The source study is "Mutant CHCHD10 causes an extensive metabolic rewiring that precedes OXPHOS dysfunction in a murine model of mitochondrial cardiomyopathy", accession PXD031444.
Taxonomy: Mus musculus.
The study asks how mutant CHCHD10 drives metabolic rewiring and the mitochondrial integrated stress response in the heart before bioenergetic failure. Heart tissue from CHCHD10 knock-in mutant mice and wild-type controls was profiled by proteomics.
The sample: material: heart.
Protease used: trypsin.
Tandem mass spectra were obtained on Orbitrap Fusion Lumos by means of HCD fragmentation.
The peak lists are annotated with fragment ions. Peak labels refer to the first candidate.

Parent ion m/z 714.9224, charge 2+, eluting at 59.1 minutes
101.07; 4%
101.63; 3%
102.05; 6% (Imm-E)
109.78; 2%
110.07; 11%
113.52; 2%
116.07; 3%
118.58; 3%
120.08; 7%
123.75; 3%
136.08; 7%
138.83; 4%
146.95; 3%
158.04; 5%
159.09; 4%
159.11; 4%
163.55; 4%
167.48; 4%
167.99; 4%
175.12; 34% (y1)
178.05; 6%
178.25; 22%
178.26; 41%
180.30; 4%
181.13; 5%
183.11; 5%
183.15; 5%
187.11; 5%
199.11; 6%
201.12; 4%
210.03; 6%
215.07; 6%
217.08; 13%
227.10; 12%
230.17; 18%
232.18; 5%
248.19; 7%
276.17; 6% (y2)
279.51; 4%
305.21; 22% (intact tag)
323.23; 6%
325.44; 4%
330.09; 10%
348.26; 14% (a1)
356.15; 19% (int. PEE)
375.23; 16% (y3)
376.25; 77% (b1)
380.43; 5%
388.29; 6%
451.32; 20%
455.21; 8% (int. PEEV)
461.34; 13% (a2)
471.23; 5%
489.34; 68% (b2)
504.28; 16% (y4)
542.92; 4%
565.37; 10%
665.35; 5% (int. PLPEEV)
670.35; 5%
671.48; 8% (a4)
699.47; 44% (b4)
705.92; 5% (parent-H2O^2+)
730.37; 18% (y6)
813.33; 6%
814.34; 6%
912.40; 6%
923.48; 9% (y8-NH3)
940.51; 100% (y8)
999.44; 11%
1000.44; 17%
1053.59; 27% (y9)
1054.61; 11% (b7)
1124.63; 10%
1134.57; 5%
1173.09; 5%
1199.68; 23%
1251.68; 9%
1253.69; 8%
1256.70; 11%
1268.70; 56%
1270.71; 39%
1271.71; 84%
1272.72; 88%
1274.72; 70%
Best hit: [+304.2071]-AIPLPEEVTR 99%
Elemental formula: C58[13C]7H110N14[15N]2O19 | Theoretical neutral mass: 1427.8309 Da | Share of listed intensity explained: 40% | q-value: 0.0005 | Protein: Elongation factor-like GTPase 1 (Efl1, Q8C0D5) | Position in protein: 755-764 | Observed mass: 1427.830 Da